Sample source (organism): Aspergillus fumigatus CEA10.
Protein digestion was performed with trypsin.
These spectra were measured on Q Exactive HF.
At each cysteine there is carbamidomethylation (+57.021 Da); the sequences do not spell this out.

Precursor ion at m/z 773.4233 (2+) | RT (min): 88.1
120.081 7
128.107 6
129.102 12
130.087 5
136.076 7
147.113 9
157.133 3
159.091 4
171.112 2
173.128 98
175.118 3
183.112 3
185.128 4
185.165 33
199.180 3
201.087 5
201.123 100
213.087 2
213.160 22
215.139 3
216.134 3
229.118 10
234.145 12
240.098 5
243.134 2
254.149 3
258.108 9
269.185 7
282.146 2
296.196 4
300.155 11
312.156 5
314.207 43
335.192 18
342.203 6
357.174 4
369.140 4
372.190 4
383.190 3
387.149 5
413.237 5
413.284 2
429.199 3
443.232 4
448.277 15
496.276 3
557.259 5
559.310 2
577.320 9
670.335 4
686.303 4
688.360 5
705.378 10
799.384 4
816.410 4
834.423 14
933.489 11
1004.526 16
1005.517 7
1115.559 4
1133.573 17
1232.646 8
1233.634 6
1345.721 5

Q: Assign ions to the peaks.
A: 147.113 y1, 234.145 y2, 335.192 y3, 448.277 y4, 577.320 y5, 705.378 y6, 834.423 y7, 933.489 y8, 1004.526 y9, 1133.573 y10, 1232.646 y11, 1345.721 y12, 201.123 b2, 314.207 b3, 129.102 y1-H2O, 130.087 y1-NH3, 216.134 y2-H2O, 559.310 y5-H2O, 816.410 y7-H2O, 1115.559 y10-H2O, 183.112 b2-H2O, 296.196 b3-H2O, 173.128 a2, 171.112 int. AV, 185.165 int. VL-CO, 201.087 int. EA, 213.160 int. VL, 215.139 int. LT, 229.118 int. VE, 240.098 int. EQ-H2O, 243.134 int. EL, 258.108 int. EQ, 282.146 int. VEA-H2O, 300.155 int. VEA, 342.203 int. LVE, 357.174 int. VEQ, 369.140 int. EQE-H2O, 387.149 int. EQE, 413.237 int. LVEA, 429.199 int. EAVE

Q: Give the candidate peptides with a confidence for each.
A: TVLVEAVEQELTSK (near certain)